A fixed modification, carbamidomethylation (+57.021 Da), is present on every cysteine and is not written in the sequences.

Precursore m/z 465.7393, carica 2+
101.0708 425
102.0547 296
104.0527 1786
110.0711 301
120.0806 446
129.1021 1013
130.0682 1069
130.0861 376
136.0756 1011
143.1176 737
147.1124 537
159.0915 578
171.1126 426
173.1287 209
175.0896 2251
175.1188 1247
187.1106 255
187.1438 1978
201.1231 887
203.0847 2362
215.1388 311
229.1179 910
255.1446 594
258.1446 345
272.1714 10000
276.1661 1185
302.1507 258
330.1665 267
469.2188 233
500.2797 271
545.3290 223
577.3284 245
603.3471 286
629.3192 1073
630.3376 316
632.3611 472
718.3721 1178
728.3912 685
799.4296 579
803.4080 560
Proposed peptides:
1) MAVELDPR (99%)
Molecular formula: C39H67N11O13S | Matched intensity: 64% | From protein: Imidazoleglycerol-phosphate dehydratase (hisB, Q1LIA8) | Location: 176-183 | Neutral mass: 929.464 Da | Stretches of unproven order: L5-D6
Peak identities: 272.1714 (y2), 203.0847 (b2), 175.0896 (a2), 104.0527 (imm M), 175.1188 (y1), 629.3192 (y5), 229.1179 (internal VE), 201.1231 (internal VE-CO), 143.1176 (internal AV-CO), 728.3912 (y6), 255.1446 (y2-NH3), 799.4296 (y7), 171.1126 (internal AV), 102.0547 (imm E), 500.2797 (y4), 302.1507 (b3)

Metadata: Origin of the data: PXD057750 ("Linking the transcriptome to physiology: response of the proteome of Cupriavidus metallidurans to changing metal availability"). Taxon: Cupriavidus metallidurans CH34. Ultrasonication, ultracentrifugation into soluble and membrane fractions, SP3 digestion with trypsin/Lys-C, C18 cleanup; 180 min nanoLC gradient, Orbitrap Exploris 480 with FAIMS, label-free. The sample: medium: Tris-buffered mineral salt medium with sodium gluconate. Digestion protease: trypsin. MS instrument: Orbitrap Exploris 480 | fragmentation: HCD.